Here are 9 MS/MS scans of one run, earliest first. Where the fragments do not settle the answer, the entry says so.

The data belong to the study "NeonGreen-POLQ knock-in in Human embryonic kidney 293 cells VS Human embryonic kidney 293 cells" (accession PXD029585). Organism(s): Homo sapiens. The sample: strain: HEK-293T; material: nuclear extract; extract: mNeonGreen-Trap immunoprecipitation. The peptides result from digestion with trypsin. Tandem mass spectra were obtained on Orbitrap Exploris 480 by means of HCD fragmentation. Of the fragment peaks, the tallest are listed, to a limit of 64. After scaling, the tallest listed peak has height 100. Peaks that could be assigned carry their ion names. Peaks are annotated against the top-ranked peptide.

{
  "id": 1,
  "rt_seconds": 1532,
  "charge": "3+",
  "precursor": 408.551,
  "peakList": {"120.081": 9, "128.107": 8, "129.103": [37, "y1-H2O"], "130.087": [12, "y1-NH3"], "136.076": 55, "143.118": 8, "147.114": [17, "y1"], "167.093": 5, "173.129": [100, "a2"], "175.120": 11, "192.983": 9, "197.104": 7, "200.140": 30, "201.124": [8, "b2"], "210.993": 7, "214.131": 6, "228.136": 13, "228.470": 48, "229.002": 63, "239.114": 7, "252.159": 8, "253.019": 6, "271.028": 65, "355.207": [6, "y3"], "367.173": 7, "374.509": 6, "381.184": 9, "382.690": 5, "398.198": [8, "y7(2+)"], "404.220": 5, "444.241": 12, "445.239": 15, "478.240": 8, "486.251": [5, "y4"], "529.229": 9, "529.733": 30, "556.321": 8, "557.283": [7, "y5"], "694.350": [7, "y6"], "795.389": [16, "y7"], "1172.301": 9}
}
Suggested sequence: SINITHAMAHK selected as M+1 [0.98]

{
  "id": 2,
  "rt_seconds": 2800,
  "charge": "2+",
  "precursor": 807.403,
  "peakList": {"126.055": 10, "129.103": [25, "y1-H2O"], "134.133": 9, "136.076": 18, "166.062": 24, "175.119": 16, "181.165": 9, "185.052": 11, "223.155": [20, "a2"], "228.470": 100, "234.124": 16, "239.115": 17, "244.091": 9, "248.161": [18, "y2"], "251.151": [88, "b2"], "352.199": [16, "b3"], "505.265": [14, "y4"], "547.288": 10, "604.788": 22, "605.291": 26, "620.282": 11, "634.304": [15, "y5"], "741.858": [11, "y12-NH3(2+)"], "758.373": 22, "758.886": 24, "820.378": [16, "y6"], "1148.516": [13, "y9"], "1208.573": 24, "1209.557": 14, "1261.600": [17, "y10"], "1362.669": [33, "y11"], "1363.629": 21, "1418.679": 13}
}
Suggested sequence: LHTIEQAWEQETK selected as M+1 [0.99]

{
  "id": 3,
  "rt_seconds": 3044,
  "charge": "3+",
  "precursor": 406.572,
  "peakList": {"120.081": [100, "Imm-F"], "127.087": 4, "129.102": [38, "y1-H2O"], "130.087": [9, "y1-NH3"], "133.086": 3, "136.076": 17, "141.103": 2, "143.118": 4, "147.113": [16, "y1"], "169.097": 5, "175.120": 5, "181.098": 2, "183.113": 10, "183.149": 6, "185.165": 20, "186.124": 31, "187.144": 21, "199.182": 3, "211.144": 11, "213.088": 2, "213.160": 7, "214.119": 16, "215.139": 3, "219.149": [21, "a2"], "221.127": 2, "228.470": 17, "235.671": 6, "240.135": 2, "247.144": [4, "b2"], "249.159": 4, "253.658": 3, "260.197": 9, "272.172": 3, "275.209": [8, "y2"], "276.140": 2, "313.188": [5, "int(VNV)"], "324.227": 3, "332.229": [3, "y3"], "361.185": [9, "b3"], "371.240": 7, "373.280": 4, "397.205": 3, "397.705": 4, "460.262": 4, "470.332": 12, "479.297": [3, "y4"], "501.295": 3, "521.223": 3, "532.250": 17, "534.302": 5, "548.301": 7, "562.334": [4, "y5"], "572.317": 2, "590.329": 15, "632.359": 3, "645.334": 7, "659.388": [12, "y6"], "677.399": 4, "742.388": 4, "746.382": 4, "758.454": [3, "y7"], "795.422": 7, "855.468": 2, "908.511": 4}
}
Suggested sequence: FVNVVPT(-h2o)FGKK [0.70]; or something else [0.30]

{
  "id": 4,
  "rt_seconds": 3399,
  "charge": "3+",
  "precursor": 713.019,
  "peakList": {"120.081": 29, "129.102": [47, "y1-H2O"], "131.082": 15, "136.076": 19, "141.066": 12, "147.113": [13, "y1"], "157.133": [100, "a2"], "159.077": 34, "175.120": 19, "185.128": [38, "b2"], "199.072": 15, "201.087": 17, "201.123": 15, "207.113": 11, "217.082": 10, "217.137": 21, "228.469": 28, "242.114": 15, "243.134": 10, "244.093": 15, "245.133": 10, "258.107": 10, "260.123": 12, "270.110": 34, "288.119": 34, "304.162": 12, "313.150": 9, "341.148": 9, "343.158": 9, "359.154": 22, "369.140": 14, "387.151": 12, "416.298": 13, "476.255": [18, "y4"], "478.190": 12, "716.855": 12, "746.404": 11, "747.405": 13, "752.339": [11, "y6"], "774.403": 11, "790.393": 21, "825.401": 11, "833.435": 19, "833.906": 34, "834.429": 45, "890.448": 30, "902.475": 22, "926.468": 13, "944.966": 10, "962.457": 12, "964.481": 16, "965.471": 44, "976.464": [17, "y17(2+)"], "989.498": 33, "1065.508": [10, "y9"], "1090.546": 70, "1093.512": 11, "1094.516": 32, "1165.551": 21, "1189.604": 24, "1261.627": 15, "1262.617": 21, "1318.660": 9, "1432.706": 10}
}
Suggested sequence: AIEEQMVAAKDVVM(ox)EPTMK selected as M+1 [0.70]; or something else [0.30]

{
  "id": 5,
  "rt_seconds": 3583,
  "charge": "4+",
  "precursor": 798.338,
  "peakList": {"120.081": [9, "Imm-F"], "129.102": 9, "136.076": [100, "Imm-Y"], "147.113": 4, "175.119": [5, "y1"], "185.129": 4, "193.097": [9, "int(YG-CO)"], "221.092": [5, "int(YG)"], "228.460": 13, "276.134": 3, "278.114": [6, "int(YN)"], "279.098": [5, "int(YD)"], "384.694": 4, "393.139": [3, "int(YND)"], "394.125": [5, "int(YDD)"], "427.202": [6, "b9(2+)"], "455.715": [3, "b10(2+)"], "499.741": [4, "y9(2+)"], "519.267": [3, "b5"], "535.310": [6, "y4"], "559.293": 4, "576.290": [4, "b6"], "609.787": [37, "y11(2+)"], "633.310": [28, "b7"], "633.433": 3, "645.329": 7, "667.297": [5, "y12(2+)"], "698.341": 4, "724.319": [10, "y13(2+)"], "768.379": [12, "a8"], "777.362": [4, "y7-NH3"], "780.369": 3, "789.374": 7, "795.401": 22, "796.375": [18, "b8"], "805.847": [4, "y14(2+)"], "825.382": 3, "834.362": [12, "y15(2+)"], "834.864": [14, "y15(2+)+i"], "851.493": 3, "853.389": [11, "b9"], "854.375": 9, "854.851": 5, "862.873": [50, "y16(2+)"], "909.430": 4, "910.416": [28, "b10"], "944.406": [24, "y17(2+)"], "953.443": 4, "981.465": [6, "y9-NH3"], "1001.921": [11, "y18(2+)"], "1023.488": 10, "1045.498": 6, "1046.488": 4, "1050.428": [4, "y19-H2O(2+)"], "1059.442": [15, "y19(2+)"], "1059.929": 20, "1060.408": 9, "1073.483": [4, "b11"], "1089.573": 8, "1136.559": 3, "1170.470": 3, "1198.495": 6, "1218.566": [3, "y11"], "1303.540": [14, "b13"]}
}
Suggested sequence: R(me)GAYGGGYGGYDDYGGYNDGYGFGSDRFGR [0.80]; or something else [0.20]

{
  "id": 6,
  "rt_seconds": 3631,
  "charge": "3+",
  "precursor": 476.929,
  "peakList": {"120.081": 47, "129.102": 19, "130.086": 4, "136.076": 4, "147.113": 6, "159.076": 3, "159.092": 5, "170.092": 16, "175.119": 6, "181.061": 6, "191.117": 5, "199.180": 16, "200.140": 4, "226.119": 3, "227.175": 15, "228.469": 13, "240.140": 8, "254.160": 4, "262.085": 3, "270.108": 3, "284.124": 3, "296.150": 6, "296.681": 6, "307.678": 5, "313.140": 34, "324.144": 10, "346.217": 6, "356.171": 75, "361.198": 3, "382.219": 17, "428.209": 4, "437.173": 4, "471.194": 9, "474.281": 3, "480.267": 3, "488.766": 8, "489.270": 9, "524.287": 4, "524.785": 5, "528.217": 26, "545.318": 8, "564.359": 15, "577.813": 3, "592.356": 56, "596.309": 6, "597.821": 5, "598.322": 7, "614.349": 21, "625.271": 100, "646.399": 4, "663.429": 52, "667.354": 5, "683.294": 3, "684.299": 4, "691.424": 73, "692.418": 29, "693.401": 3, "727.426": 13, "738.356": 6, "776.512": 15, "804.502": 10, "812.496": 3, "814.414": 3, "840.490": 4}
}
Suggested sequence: unassigned

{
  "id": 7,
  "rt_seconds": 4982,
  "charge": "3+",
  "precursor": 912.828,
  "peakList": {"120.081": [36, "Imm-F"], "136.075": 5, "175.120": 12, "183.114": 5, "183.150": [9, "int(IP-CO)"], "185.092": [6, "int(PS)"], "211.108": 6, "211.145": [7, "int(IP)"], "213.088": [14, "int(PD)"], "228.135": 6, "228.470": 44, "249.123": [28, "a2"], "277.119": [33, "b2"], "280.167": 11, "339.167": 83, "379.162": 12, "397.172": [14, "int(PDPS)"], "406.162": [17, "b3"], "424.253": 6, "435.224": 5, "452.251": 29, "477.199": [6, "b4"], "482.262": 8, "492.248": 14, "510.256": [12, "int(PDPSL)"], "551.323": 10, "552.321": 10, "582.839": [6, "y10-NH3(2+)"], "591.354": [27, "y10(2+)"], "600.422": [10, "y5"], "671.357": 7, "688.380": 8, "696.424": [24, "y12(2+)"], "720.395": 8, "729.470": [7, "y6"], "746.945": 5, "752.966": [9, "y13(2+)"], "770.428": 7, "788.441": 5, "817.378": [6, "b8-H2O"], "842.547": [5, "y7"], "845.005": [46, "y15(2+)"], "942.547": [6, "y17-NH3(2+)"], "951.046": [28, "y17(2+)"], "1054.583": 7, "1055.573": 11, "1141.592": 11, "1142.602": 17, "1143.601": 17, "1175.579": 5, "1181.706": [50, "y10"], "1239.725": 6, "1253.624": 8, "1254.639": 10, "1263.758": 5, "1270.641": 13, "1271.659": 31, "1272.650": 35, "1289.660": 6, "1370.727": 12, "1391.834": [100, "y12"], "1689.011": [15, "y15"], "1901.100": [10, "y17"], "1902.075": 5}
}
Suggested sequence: FEEATGSIPDPSLPLPNQLEIALRK selected as M+1 [0.90]

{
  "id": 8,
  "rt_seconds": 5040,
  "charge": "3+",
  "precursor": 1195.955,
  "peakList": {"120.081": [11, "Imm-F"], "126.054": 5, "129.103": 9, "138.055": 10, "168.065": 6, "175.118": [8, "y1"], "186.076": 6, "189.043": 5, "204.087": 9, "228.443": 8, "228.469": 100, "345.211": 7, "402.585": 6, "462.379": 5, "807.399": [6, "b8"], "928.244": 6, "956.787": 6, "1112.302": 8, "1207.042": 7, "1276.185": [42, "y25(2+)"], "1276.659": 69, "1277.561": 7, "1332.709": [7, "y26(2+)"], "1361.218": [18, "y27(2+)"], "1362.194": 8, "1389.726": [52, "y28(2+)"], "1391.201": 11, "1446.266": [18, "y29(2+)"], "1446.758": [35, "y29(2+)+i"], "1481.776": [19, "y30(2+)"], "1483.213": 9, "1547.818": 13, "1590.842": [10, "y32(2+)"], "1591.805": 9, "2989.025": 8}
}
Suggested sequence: LGFSSMALGGIPAEAAAQGYPAPPPAPAWPSRPVPR selected as M+1 [0.60]; or something else [0.40]

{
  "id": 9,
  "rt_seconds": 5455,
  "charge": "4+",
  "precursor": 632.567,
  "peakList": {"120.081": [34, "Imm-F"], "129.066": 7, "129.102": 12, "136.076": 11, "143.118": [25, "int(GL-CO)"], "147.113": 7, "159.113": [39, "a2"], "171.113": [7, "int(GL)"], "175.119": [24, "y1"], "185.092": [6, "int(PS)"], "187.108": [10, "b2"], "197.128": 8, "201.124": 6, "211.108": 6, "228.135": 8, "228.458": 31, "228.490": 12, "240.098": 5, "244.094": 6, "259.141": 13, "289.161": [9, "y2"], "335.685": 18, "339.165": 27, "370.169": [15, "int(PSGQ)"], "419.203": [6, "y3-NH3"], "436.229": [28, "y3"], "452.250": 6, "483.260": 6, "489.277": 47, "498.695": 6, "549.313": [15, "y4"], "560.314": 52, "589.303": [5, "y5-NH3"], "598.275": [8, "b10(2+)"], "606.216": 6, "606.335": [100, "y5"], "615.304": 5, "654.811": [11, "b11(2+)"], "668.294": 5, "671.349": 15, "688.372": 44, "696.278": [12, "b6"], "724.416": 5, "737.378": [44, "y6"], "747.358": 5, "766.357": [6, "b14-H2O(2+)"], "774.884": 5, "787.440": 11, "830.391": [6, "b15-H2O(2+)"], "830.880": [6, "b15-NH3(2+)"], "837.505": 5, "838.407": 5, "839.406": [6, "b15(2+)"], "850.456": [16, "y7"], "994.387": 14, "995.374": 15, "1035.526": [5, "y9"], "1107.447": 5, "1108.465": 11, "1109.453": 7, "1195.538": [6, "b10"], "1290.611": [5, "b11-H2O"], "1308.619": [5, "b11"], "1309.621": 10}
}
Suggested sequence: SVDQLEKEIELPSGQLMGLFNR and an aluminium ion in place of three protons (+23.958 Da), position not fixed by the fragments [0.90]